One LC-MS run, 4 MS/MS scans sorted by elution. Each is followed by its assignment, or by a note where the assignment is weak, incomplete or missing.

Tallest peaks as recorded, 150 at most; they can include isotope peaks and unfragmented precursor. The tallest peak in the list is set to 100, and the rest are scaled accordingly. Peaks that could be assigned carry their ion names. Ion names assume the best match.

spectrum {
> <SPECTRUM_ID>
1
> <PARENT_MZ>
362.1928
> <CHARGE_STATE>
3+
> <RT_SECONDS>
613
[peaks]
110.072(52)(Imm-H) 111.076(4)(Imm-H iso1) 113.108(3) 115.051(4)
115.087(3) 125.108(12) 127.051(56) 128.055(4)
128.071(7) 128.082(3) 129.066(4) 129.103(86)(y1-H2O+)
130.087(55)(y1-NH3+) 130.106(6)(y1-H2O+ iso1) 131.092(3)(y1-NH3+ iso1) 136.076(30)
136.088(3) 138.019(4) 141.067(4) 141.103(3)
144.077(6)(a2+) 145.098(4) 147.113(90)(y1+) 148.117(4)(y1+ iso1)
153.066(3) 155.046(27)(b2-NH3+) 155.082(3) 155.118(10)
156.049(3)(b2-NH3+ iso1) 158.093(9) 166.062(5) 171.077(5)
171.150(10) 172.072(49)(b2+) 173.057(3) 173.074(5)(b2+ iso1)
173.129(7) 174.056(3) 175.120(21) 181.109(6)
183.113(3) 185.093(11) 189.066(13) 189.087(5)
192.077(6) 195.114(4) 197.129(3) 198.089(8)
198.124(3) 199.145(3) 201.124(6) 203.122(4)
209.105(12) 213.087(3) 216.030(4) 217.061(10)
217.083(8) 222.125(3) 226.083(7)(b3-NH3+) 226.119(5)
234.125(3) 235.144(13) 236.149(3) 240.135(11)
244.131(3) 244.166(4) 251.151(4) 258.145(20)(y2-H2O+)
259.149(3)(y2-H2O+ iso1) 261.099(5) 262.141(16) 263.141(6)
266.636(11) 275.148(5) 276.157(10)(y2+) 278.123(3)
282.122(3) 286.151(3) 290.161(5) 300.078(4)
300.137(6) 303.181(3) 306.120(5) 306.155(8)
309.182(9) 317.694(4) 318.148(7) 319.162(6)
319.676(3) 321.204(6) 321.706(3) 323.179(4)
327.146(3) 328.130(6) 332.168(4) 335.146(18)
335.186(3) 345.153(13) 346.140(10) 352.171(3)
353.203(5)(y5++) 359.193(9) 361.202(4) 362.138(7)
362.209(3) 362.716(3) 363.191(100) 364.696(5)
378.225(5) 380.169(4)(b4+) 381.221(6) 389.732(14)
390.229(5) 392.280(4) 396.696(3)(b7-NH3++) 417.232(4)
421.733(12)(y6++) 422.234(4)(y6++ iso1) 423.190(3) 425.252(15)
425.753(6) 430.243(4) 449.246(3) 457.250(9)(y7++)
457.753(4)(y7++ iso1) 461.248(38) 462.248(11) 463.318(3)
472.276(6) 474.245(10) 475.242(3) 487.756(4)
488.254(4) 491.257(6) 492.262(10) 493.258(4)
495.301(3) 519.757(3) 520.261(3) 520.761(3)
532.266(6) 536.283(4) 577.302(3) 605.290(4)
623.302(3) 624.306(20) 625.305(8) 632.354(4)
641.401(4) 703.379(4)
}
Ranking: {"GNAHK[Carbamidomethyl]IMEK": "low, 60%", "GNAHKIM[Carbamidomethyl]EK": "very low, 15%", "something else": "very low, 25%"}
Too few site-determining ions to place the modification firmly.

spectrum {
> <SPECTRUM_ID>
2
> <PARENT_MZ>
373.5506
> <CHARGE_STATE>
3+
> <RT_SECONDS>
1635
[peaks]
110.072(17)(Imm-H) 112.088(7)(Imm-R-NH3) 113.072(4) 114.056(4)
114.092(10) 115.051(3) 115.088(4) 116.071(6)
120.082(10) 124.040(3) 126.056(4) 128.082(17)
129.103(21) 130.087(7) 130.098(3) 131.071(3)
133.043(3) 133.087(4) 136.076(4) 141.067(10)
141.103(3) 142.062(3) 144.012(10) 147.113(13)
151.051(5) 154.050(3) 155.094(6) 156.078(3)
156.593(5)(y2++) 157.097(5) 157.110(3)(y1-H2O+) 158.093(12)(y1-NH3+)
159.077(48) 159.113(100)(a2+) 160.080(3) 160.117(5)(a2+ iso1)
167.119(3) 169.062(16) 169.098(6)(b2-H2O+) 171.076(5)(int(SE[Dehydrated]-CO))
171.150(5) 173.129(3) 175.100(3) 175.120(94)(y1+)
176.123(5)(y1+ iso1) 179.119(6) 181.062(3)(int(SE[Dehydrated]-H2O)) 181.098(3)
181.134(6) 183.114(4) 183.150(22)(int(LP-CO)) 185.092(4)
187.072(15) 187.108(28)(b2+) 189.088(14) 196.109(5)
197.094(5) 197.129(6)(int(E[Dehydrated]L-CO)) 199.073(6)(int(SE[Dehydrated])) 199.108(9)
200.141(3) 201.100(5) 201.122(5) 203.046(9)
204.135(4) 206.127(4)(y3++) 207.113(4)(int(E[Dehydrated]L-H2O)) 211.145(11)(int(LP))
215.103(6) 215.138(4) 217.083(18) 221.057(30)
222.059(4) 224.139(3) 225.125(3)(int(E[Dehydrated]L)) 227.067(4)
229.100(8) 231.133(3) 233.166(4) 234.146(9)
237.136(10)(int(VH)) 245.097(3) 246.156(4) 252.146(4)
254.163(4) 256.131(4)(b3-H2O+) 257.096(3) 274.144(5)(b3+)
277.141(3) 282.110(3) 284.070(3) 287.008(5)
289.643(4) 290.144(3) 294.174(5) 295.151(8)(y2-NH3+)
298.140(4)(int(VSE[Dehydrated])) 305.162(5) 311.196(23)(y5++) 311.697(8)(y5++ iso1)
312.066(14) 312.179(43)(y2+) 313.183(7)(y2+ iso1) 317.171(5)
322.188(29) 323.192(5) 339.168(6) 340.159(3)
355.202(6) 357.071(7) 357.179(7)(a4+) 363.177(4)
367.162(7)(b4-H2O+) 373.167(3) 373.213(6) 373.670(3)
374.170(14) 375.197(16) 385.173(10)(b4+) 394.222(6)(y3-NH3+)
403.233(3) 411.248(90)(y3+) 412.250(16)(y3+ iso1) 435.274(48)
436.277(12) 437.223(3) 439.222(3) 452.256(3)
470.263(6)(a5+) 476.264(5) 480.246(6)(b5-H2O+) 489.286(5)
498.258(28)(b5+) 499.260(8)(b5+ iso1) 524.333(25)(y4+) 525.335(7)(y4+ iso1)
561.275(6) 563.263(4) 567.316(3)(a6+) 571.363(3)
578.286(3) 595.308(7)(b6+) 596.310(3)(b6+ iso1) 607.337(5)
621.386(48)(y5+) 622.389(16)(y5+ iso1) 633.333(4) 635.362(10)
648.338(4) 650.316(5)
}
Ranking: {"SVSE[Dehydrated]LPIVHR": "low, 45%", "SVS[Dehydrated]ELPIVHR": "very low, 35%", "S[Dehydrated]VSELPIVHR": "very low, 10%"}
Too few site-determining ions to place the modification firmly.

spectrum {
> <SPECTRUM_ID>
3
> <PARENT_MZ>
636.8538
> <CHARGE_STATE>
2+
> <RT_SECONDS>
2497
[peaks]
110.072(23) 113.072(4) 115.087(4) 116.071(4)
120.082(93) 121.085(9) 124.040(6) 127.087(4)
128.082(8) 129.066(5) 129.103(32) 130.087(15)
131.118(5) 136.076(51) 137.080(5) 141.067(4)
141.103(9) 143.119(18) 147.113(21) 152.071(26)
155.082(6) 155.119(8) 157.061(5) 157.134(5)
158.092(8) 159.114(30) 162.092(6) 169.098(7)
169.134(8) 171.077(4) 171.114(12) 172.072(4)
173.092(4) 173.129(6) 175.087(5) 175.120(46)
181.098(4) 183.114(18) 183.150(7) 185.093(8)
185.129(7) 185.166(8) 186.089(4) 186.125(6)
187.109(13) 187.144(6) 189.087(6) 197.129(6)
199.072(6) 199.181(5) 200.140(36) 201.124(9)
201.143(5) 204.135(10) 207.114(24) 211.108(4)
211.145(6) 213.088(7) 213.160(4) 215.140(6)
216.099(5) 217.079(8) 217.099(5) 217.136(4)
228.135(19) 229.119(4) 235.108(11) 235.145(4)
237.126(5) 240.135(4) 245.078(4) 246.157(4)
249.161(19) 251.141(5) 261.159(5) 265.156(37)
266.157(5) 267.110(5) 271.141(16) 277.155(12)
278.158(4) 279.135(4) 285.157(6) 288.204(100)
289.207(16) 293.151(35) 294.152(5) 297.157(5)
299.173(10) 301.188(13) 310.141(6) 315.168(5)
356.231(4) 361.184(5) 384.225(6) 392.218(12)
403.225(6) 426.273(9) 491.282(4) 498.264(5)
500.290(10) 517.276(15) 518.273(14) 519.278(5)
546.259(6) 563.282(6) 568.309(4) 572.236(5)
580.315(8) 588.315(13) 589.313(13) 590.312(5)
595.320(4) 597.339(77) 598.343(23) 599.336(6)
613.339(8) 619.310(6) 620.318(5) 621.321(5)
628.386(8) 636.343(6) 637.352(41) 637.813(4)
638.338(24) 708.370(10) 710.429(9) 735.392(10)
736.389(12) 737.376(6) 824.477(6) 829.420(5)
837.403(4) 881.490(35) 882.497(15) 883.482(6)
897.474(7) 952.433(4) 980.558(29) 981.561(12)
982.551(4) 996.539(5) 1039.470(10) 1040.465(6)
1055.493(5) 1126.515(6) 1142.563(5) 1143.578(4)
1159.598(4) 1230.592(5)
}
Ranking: none found

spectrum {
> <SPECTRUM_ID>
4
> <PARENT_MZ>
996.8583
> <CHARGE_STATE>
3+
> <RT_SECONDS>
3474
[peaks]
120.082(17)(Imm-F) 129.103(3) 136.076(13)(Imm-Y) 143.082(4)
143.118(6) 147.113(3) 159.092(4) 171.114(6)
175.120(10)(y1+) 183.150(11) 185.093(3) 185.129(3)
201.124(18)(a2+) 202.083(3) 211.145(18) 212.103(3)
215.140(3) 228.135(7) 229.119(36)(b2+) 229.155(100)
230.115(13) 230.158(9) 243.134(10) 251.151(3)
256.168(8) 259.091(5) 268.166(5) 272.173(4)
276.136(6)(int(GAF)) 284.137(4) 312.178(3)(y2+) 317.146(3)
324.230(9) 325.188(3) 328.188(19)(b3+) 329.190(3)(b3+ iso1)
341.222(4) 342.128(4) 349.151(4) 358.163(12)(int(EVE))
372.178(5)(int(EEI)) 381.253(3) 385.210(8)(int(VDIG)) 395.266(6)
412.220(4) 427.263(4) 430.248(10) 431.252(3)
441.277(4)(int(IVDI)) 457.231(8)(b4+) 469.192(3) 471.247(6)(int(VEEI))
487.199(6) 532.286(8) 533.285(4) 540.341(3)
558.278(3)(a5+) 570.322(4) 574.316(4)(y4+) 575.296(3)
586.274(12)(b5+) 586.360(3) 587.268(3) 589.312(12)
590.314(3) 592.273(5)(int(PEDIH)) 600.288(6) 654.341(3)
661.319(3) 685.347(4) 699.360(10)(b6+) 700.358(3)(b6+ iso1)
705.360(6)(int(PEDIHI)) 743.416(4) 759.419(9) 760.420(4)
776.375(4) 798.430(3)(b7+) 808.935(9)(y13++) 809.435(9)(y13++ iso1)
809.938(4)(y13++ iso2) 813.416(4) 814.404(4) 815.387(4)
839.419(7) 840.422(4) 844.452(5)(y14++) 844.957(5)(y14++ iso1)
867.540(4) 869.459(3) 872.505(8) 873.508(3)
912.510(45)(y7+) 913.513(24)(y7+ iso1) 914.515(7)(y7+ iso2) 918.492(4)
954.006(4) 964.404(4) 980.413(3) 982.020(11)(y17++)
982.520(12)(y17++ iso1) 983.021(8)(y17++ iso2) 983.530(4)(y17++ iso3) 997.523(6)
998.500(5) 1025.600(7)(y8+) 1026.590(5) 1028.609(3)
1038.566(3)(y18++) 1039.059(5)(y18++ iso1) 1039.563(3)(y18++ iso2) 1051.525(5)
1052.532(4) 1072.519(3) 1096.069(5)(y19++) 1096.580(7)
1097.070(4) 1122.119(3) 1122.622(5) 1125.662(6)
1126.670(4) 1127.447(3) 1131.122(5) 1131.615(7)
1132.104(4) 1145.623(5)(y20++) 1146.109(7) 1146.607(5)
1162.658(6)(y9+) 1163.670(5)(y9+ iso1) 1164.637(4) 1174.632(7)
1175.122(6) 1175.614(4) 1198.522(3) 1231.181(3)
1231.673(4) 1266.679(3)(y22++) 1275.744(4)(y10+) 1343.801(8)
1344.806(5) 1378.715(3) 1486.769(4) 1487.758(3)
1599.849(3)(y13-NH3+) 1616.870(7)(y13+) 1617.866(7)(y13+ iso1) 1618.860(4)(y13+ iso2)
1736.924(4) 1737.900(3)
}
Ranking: {"VEVEEIVDIGAFAPEDIHIPQIYVHR": "very high, 99%"}
Theoretical neutral mass: 2987.5393 Da
Precursor mass error: +4.6 ppm
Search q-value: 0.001

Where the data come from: Source species: Homo sapiens. Recorded for this sample: strain: Huh7; material: cells; extract: Flag immunoprecipitate, in-gel trypsin digest. The proteins underwent trypsin digestion. Spectra from Q Exactive HF-X, fragmentation method HCD.